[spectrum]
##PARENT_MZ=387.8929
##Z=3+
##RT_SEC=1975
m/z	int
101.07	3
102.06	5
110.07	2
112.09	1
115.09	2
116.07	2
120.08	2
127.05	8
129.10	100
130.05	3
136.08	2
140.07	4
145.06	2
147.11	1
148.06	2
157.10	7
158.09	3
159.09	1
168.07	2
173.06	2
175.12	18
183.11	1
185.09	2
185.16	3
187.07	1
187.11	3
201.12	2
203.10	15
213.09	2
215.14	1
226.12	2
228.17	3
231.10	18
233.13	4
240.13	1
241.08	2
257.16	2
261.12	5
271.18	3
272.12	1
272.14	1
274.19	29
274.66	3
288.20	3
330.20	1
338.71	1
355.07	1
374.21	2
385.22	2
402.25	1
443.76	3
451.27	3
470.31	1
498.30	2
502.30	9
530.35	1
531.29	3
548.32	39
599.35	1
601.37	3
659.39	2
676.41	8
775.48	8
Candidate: GVTEVKPYLR (0.99)
Modified residues: none
Monoisotopic mass: 1160.6554 Da
Precursor mass error: +1.3 ppm
Explained intensity: 71%
Bond coverage: 7 of 9
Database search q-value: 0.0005
Observed mass: 1160.657 Da
Stretches of unproven order: G1-V2, T3-E4
Peaks accounted for: 102.06 is imm. E; 112.09 is imm. R-NH3; 129.10 is a2; 136.08 is imm. Y; 157.10 is b2; 158.09 is y1-NH3; 175.12 is y1; 183.11 is int. VT-H2O; 201.12 is int. VT; 203.10 is int. TE-CO; 213.09 is int. TE-H2O; 228.17 is int. VK; 231.10 is int. TE; 233.13 is int. PY-CO; 240.13 is b3-H2O; 261.12 is int. PY; 271.18 is y2-NH3; 274.66 is y4++; 288.20 is y2; 330.20 is y5-NH3++; 338.71 is y5++; 374.21 is int. PYL; 443.76 is y7-H2O++; 451.27 is y3; 531.29 is y4-NH3; 548.32 is y4; 659.39 is y5-NH3; 676.41 is y5; 775.48 is y6

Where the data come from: Sample origin: Synechococcus elongatus PCC 7942 = FACHB-805. Sample conditions: strain: PCC 7942; material: isolated thylakoid membranes; genotype: wild type; medium: BG11; treatment: growth light (40 µmol photons m-2 s-1); time: 14 days. Peptides were produced with trypsin as the protease. Analysis was carried out on Q Exactive.